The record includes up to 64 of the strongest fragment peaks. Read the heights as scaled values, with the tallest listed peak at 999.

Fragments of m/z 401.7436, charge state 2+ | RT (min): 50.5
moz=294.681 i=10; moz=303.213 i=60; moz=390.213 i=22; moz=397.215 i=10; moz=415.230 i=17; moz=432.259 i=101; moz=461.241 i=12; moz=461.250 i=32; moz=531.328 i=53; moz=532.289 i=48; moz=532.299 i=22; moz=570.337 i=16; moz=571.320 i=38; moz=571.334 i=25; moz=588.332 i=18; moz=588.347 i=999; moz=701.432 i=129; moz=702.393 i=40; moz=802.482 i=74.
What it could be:
1. TLGVEKR [99%]
Modifications: none
Elemental formula: C34H63N11O11
Precursor error: +2.2 ppm
Bonds covered: 5 of 6
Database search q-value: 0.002
Stretches of unproven order: K6-R7
Assignments:
| m/z | ion |
|---|---|
| 588.347 | y5+ |
| 701.432 | y6+ |
| 432.259 | y3+ |
| 802.482 | precursor+ |
| 303.213 | y2+ |
| 531.328 | y4+ |
| 571.320 | y5-NH3+ |
| 415.230 | y3-NH3+ |
| 570.337 | y5-H2O+ |
| 294.681 | y5++ |

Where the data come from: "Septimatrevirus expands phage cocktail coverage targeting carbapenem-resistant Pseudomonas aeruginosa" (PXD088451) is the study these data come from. The proteins underwent trypsin digestion. Instrument: timsTOF HT.